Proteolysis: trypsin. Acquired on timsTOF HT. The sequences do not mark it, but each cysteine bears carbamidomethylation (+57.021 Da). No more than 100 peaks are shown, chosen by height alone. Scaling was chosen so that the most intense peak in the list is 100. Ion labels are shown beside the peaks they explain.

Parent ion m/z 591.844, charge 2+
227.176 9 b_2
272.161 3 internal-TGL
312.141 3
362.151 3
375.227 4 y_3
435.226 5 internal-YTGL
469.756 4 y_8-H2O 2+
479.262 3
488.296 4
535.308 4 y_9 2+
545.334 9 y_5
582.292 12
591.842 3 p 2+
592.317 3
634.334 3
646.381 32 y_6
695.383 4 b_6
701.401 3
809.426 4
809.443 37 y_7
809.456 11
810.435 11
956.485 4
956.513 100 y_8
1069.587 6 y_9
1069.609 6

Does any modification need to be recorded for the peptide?
No, none to report.

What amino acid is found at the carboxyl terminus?
K = lysine.

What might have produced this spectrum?
IIFYTGLIDK
Match probability: 99%
Lower-ranked matches: none

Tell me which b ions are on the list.
b2 and b6.